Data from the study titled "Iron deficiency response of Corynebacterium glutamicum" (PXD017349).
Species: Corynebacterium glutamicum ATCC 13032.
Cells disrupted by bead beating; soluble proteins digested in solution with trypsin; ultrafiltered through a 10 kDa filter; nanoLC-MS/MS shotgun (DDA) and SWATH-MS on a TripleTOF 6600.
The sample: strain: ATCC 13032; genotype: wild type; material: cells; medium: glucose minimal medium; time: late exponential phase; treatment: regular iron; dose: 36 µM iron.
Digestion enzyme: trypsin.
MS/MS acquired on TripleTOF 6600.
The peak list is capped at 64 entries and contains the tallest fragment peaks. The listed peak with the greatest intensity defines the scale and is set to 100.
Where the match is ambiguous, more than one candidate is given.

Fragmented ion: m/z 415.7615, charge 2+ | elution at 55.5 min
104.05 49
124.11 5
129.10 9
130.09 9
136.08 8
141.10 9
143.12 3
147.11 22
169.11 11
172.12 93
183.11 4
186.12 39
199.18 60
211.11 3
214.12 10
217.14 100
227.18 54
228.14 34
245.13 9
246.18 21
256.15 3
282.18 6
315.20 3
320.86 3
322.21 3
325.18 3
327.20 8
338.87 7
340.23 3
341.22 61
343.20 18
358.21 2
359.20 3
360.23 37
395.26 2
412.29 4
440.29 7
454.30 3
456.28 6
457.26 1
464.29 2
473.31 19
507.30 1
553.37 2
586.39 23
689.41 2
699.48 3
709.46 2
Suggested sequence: MILINVK
Posterior probability: 0.99
PTMs: none
Formula: C38H71N9O9S
Theoretical neutral mass: 829.5095 Da
Bond coverage: 6 of 6
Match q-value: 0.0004
From protein: Uncharacterized ACR (Cgl0915, Q8NRX6)
Location: 1-7
Taxon: Corynebacterium glutamicum
Residues the ladder does not order: none
Labelled peaks: immonium M at 104.05 | y1-H2O at 129.10 | y1-NH3 at 130.09 | y1 at 147.11 | a2 at 217.14 | b2 at 245.13 | y2 at 246.18 | internal-LIN at 341.22 | y3-NH3 at 343.20 | y3 at 360.23 | internal-LINV at 440.29 | internal-ILIN at 454.30 | y4-NH3 at 456.28 | y4 at 473.31 | y5 at 586.39 | y6 at 699.48